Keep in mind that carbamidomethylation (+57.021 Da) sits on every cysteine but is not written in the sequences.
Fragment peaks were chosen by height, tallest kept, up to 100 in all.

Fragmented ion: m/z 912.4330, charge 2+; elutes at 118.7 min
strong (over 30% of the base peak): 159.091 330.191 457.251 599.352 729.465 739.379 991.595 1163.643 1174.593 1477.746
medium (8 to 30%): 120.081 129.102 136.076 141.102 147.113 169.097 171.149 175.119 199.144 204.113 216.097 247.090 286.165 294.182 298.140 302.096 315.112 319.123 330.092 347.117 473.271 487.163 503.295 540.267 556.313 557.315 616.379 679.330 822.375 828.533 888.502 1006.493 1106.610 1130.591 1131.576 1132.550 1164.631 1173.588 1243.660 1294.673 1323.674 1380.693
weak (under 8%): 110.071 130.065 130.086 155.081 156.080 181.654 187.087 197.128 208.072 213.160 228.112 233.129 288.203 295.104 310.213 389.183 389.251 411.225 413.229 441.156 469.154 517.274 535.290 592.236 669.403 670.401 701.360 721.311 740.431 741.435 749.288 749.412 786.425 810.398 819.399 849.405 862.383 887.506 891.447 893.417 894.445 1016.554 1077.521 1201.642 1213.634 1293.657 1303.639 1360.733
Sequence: WCPGCGDYVILNTIR
Est. probability: 99%
Matched intensity: 40%; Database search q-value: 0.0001; Protein: 2-oxoglutarate oxidoreductase subunit KorB (korB, O53181); Precursor neutral mass: 1822.851 Da
Fragment matches: 136.076 is immonium Y | 159.091 is immonium W | 175.119 is y1+ | 288.203 is y2+ | 315.112 is int(CPG) | 319.123 is a2+ | 347.117 is b2+ | 389.251 is y3+ | 487.163 is int(PGCGD) | 503.295 is y4+ | 599.352 is y5-NH3+ | 616.379 is y5+ | 729.465 is y6+ | 739.379 is y13++ | 819.399 is y14++ | 828.533 is y7+ | 991.595 is y8+ | 1163.643 is y10+ | 1323.674 is y11+ | 1380.693 is y12+ | 1477.746 is y13+

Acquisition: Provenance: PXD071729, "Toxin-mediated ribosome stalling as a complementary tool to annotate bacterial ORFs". The analysed material came from Mycobacterium tuberculosis H37Rv. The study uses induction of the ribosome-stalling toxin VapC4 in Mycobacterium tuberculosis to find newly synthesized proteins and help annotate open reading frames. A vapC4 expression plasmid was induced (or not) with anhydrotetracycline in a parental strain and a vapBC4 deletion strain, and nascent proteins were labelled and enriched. Peptides were generated by digestion with trypsin. Data were collected on Orbitrap Eclipse.